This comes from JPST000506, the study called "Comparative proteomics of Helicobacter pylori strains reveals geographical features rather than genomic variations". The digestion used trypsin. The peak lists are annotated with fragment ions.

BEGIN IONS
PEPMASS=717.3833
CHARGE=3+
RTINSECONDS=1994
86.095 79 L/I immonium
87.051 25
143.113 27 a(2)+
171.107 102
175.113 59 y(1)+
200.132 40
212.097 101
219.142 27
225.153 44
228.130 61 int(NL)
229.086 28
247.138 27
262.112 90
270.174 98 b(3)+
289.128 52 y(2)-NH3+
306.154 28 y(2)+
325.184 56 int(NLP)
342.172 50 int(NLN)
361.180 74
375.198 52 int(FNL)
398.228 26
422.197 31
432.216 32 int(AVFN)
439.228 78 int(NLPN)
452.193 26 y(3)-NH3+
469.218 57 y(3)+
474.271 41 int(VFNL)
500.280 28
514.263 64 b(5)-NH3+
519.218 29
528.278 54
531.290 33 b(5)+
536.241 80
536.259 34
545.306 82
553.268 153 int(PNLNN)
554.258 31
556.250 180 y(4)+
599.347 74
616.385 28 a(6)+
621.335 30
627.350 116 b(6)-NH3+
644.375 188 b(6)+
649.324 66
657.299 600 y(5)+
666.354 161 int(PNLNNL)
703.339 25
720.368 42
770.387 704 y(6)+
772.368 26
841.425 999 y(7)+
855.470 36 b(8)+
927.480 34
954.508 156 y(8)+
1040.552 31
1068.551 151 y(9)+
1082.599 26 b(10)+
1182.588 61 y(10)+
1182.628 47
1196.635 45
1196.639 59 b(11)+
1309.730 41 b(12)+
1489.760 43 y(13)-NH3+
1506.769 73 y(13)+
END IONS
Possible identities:
#1 VAVFNLPNLNNLAITSYMR (prob. 99%)
Modified residues: none
Calculated monoisotopic mass: 2149.1354 Da
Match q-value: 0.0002
Measured neutral mass: 2149.128 Da
Residues the ladder does not order: V1-V3, F4-N5, P7-N8